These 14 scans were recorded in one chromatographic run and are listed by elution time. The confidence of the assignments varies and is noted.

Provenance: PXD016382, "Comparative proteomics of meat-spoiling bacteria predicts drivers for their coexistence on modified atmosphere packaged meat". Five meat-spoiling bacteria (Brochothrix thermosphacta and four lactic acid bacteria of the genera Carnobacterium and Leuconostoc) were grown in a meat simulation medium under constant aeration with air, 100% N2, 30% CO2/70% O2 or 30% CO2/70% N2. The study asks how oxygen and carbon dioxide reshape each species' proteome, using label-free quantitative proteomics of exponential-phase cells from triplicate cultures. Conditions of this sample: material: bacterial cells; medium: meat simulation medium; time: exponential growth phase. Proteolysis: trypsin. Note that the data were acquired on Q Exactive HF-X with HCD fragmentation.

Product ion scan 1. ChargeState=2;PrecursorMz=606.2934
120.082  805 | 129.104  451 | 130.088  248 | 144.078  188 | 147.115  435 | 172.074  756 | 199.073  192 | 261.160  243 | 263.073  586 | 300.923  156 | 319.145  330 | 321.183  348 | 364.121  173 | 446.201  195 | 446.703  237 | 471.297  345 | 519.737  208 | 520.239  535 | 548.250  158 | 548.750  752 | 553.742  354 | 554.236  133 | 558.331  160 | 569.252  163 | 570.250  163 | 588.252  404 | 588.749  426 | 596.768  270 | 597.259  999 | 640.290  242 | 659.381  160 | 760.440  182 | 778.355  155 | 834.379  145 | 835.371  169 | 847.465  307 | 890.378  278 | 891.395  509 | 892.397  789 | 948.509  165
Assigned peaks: {"129.10": "y1-H2O", "130.09": "y1-NH3", "147.12": "y1", "199.07": "b2-CH4SO", "261.16": "y2", "263.07": "b2", "321.18": "y6-H2O++", "364.12": "b3", "471.30": "y4", "558.33": "y5", "659.38": "y6", "760.44": "y7", "847.47": "y8", "948.51": "y9"}
Plausible peptides:
* M(ox)DTSTTSPINK as its M+1 isotope (near certain)
Modifications: oxidation on M1
Intensity explained: 30%
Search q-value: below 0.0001
Neutral mass: 1210.572 Da (M+1 peak)
Residues the ladder does not order: M1-D2, P8-I9

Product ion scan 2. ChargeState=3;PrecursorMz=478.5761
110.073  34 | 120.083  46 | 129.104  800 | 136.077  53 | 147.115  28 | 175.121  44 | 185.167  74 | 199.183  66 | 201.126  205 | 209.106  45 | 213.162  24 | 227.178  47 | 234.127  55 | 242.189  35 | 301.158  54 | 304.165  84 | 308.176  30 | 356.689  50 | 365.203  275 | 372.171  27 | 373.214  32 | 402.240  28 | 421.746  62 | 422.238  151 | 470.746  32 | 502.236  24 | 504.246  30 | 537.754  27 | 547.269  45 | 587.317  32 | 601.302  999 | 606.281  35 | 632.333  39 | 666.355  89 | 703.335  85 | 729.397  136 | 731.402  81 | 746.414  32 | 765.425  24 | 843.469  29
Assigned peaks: {"110.07": "immonium H", "120.08": "immonium F", "175.12": "y1"}
Plausible peptides:
* ASPSSFASSDAHLR as its M+1 isotope (long shot)
Neutral mass: 1432.706 Da (M+1 peak)

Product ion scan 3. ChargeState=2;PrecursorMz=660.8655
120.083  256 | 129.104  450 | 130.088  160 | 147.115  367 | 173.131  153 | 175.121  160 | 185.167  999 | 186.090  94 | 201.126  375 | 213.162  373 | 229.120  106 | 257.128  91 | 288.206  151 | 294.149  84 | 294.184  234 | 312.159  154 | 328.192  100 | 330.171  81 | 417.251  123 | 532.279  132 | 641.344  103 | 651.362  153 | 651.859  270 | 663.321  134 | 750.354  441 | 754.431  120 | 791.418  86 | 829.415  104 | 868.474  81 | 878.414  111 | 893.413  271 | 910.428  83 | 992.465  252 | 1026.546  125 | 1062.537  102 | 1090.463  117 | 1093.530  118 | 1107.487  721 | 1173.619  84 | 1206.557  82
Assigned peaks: {"120.08": "immonium F", "129.10": "y1-H2O", "130.09": "y1-NH3", "147.12": "y1", "294.18": "y2", "641.34": "b5", "651.36": "parent-H2O++", "651.86": "parent-H2O++ M+1", "754.43": "b6", "868.47": "b7", "1026.55": "b9", "1173.62": "b10"}
Plausible peptides:
* RNEQLLNGTFK as its M+1 isotope (near certain)
Modifications: none
Intensity explained: 29%
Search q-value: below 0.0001
Neutral mass: 1319.716 Da (M+1 peak)
Residues the ladder does not order: R1-L5, G8-T9

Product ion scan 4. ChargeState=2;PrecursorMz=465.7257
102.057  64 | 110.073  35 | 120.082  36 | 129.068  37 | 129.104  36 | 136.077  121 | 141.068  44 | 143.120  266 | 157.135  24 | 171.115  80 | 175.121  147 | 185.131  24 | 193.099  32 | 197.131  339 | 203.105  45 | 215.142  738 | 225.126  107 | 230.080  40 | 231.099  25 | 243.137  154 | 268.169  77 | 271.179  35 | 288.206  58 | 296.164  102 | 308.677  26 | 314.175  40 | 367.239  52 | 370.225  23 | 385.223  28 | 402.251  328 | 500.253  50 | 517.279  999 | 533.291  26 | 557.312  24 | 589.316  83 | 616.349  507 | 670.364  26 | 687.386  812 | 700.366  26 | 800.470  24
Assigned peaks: -
Plausible peptides: unassigned
Neutral mass: 929.437 Da

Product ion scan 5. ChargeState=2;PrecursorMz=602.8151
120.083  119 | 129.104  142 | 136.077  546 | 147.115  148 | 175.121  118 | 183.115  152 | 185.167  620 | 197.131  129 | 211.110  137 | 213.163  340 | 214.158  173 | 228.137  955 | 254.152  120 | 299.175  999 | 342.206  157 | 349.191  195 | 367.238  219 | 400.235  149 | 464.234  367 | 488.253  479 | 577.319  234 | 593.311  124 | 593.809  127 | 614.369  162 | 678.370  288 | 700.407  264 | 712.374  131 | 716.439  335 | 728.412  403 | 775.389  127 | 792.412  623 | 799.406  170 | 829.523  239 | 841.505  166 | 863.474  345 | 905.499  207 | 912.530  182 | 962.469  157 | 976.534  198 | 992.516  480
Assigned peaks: {"120.08": "immonium F", "129.10": "y1-H2O", "136.08": "immonium Y", "147.12": "y1", "214.16": "a2", "593.31": "parent-H2O++", "593.81": "parent-H2O++ M+1", "712.37": "y6", "799.41": "y7", "962.47": "y8"}
Plausible peptides:
* QLYSGPYTFK as its M+1 isotope (likely)
Neutral mass: 1203.616 Da (M+1 peak)

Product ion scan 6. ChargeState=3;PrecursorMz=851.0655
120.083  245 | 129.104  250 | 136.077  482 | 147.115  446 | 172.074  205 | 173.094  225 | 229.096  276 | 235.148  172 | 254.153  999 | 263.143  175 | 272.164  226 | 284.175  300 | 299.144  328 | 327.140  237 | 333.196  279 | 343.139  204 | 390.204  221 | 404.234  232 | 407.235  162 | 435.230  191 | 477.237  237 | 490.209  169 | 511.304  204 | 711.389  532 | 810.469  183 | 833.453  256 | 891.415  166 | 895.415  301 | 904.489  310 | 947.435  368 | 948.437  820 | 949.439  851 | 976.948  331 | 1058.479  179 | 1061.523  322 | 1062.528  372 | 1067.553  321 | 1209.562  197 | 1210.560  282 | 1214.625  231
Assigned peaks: {"120.08": "immonium F", "129.10": "y1-H2O", "136.08": "immonium Y", "147.12": "y1", "173.09": "b2", "254.15": "b3-H2O", "272.16": "b3", "284.18": "y2", "407.24": "a4", "435.23": "b4", "511.30": "y4", "711.39": "y6", "895.42": "y16++", "976.95": "y17++", "1058.48": "y18++"}
Plausible peptides:
* ATVYYYGTNSENDDFVAENIHK as its M+1 isotope (very likely)
Modifications: none
Intensity explained: 41%
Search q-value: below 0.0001
Neutral mass: 2550.175 Da (M+1 peak)
Residues the ladder does not order: A1-T2, G7-V16, A17-E18, N19-I20

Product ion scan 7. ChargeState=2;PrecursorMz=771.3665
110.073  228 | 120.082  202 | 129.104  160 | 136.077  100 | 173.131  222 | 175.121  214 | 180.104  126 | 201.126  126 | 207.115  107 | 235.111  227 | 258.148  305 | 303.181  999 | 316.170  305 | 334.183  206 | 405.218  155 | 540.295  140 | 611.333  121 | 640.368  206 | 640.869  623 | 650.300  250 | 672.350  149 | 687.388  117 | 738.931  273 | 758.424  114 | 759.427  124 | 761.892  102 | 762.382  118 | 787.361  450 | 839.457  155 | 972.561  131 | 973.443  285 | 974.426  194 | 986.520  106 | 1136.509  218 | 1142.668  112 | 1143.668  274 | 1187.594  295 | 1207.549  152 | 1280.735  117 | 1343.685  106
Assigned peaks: {"110.07": "immonium H", "120.08": "immonium F", "136.08": "immonium Y", "175.12": "y1", "207.12": "a2", "235.11": "b2", "258.15": "int(SVA)", "303.18": "y2", "316.17": "b3-H2O", "334.18": "b3", "405.22": "b4", "650.30": "y5", "787.36": "y6", "973.44": "y7", "1136.51": "y8", "1207.55": "y9"}
Plausible peptides:
* FSVAYWHTMDQR as its M+1 isotope (near certain)
Modifications: none
Intensity explained: 51%
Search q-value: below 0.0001
Neutral mass: 1540.718 Da (M+1 peak)
Residues the ladder does not order: F1-S2, T8-D10

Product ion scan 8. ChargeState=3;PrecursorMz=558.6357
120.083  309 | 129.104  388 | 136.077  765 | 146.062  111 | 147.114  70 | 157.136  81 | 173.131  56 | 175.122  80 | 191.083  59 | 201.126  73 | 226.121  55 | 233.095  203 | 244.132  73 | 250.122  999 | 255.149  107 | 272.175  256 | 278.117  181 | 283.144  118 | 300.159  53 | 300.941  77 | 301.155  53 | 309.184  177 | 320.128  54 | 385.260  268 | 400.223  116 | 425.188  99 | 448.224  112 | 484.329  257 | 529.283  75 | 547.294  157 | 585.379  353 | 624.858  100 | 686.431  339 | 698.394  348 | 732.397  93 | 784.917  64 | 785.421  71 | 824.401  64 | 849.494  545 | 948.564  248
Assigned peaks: {"120.08": "immonium F", "136.08": "immonium Y", "173.13": "int(TV-CO)", "175.12": "y1", "201.13": "int(TV)", "244.13": "int(DK)", "250.12": "a2", "255.15": "y2-NH3", "272.18": "y2", "278.12": "b2", "301.16": "int(GDK)", "320.13": "int(FGD)", "385.26": "y3", "400.22": "int(GDKV)", "425.19": "b3", "448.22": "int(FGDK)", "484.33": "y4", "585.38": "y5", "624.86": "y11++", "686.43": "y6", "698.39": "y12++", "824.40": "b7", "849.49": "y7", "948.56": "y8"}
Plausible peptides:
* NYFGDKVYTTVIPR as its M+1 isotope (near certain)
Modifications: none
Intensity explained: 76%
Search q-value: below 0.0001
Neutral mass: 1672.885 Da (M+1 peak)
Residues the ladder does not order: N1-Y2, G4-K6

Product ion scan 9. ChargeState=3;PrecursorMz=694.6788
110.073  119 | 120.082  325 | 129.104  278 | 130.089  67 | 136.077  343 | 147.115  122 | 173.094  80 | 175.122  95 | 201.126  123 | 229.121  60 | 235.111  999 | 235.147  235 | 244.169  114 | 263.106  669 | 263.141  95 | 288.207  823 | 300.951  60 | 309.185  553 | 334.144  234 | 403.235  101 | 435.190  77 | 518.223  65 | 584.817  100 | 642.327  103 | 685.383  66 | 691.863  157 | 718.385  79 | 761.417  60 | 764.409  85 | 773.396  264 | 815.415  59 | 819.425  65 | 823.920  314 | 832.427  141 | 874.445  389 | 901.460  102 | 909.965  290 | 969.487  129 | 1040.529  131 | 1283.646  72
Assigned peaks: {"110.07": "immonium H", "120.08": "immonium F", "136.08": "immonium Y", "173.09": "int(AT)", "175.12": "y1", "201.13": "int(SL)", "229.12": "int(LD)", "235.11": "a2", "235.15": "int(YV-CO)", "263.11": "b2", "263.14": "int(YV)", "288.21": "y2", "334.14": "b3", "403.24": "y3", "435.19": "b4", "584.82": "y10++", "642.33": "y11++", "691.86": "y12++", "718.39": "y6", "773.40": "y13++", "823.92": "y14++", "832.43": "y7", "874.45": "y15++", "909.97": "y16++", "969.49": "y8", "1040.53": "y9", "1283.65": "y11"}
Plausible peptides:
* DFATTYVDKAHNSLDDLR as its M+1 isotope (near certain)
Modifications: none
Intensity explained: 79%
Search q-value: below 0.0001
Neutral mass: 2081.015 Da (M+1 peak)
Residues the ladder does not order: D1-F2, S13-D15

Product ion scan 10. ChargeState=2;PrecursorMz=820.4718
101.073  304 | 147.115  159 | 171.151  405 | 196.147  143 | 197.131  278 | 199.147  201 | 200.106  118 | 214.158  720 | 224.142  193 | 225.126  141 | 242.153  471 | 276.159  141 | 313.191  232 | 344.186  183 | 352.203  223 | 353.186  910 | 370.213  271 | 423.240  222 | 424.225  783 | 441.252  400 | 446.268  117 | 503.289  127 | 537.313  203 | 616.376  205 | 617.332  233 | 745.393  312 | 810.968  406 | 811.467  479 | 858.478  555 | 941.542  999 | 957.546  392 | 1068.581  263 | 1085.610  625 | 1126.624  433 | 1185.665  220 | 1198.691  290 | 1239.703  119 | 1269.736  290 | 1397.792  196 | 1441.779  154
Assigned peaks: {"101.07": "a1", "147.12": "y1", "200.11": "int(QA)", "214.16": "a2", "224.14": "b2-H2O", "225.13": "b2-NH3", "242.15": "b2", "276.16": "y2", "313.19": "int(IQA)", "352.20": "b3-H2O", "353.19": "b3-NH3", "370.21": "b3", "423.24": "b4-H2O", "424.23": "b4-NH3", "441.25": "b4", "503.29": "y4", "537.31": "b5-NH3", "617.33": "y5", "745.39": "y6", "810.97": "parent-H2O++", "811.47": "parent-H2O++ M+1", "858.48": "y7", "957.55": "y8", "1068.58": "y9-NH3", "1085.61": "y9", "1198.69": "y10", "1269.74": "y11", "1397.79": "y12"}
Plausible peptides:
* QIQAIQVIQNNIEK as its M+1 isotope (near certain)
Modifications: none
Intensity explained: 74%
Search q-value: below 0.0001
Neutral mass: 1638.929 Da (M+1 peak)
Residues the ladder does not order: Q1-I2, N11-I12

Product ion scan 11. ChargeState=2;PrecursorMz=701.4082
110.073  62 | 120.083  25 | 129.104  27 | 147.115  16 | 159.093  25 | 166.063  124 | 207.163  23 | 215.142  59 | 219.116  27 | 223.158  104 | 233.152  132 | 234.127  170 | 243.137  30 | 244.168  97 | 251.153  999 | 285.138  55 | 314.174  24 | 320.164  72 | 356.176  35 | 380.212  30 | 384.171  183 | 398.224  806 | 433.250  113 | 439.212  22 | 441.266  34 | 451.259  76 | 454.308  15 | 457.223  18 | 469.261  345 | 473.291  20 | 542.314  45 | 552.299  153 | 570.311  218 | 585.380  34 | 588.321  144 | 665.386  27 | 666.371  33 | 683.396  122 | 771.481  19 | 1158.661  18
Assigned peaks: {"120.08": "immonium F", "129.10": "y1-H2O", "147.12": "y1", "159.09": "immonium W", "244.17": "y2", "454.31": "y4", "570.31": "b10-H2O++", "771.48": "y7"}
Plausible peptides:
* WSLDKGFLPLPK as its M+1 isotope (long shot)
Neutral mass: 1400.802 Da (M+1 peak)

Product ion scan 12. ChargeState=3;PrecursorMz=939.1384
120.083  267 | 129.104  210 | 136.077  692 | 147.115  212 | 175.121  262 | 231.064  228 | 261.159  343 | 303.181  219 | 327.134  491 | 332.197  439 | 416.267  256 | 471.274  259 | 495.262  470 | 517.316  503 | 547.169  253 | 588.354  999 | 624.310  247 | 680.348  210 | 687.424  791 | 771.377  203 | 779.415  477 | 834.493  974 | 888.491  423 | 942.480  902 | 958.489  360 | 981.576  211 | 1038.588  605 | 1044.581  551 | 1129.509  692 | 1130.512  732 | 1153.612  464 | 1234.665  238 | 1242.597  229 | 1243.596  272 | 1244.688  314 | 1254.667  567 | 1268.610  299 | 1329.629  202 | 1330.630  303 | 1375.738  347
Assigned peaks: {"120.08": "immonium F", "136.08": "immonium Y", "175.12": "y1", "303.18": "y2", "327.13": "int(PND)", "416.27": "y3", "517.32": "y4", "588.35": "y5", "680.35": "b6", "687.42": "y6", "779.42": "b7", "834.49": "y7", "942.48": "b8", "1038.59": "y9", "1153.61": "y10", "1254.67": "y11", "1268.61": "b11"}
Plausible peptides:
* SENVLHVYPNDYQTDGFFVATLQR as its M+2 isotope (near certain)
Modifications: none
Intensity explained: 54%
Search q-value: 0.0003
Neutral mass: 2814.393 Da (M+2 peak)
Residues the ladder does not order: S1-H6, P9-D11, Y12-Q13, G16-F17

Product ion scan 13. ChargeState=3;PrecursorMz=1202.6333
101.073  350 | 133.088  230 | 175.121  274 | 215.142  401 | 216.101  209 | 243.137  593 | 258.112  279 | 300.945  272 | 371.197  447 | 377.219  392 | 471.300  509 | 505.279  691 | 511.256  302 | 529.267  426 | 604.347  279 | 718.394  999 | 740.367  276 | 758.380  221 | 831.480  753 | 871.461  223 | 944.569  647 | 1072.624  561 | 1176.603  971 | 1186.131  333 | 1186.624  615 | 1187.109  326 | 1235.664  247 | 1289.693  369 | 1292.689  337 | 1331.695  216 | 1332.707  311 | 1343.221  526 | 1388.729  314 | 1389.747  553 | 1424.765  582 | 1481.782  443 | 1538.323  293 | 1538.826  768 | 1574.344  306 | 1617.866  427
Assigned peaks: {"101.07": "immonium Q", "175.12": "y1", "215.14": "a2", "216.10": "int(QS)", "243.14": "b2", "258.11": "int(EQ)", "371.20": "b3", "377.22": "y3", "505.28": "y4", "511.26": "b5-H2O", "529.27": "b5", "604.35": "y5", "718.39": "y6", "831.48": "y7", "944.57": "y8", "1072.62": "y9", "1292.69": "y22++", "1343.22": "y23++", "1389.75": "b12"}
Plausible peptides:
* IEQSALDYTIVRPNELIDDN(deam)TMQLLNVQTTR as its M+1 isotope (toss-up)
* IEQSALDYTIVRPN(deam)ELIDDNTMQLLNVQTTR as its M+1 isotope (long shot)
* IEQSALDYTIVRPNELIDDNTMQLLNVQTTR as its M+2 isotope (long shot)
The 1 Da shift has two readings: isotope or deamidation.
Neutral mass: 3604.878 Da (M+1 peak)

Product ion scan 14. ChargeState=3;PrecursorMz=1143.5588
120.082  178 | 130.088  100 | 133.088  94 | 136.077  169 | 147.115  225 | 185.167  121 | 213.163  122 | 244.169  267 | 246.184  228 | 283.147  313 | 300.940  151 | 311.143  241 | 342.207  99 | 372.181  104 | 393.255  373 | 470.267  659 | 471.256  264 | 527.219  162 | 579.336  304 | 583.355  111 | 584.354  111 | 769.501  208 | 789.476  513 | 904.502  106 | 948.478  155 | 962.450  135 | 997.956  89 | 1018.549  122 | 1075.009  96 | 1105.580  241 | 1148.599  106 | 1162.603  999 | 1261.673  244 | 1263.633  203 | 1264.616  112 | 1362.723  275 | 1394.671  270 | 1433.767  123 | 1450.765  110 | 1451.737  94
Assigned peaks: {"120.08": "immonium F", "130.09": "y1-NH3", "136.08": "immonium Y", "147.12": "y1", "246.18": "y2", "283.15": "a2", "311.14": "b2", "372.18": "int(IEE)", "393.26": "y3", "527.22": "b4", "579.34": "y4", "789.48": "y6", "904.50": "y7", "962.45": "b18++", "997.96": "b19++", "1018.55": "y8", "1075.01": "b21-H2O++", "1105.58": "y9", "1162.60": "y10", "1261.67": "y11", "1362.72": "y12", "1433.77": "y13"}
Plausible peptides:
* YFTDIEETISHGSASGLDAATVGSNDPIWFVK as its M+1 isotope (near certain)
Modifications: none
Intensity explained: 62%
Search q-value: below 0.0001
Neutral mass: 3427.655 Da (M+1 peak)
Residues the ladder does not order: Y1-F2, T3-D4, I5-D18, P27-I28